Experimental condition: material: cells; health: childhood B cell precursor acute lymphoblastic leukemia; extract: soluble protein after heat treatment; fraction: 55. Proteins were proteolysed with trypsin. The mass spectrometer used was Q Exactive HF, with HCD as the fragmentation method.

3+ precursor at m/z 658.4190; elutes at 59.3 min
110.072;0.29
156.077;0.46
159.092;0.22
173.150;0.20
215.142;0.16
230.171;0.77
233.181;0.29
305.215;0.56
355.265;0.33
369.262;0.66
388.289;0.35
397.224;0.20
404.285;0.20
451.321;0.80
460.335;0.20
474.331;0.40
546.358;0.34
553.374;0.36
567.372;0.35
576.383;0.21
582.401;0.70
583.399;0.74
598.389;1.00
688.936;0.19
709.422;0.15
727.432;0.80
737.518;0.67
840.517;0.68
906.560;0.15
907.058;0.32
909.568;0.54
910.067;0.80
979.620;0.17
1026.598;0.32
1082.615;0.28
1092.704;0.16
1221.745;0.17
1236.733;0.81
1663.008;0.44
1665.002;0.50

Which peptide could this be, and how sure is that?
- (+304.21)-K(+304.21)PLWLEFK(+304.21) (prob. 99%)

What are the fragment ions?
159.09 -> immonium W, 305.22 -> intact tag, 369.26 -> b1^2+, 397.22 -> int PLW, 451.32 -> y1, 474.33 -> b3^2+, 567.37 -> b4^2+, 598.39 -> y2, 709.42 -> y3-H2O, 727.43 -> y3, 737.52 -> b1, 840.52 -> y4, 1026.60 -> y5, 1236.73 -> y7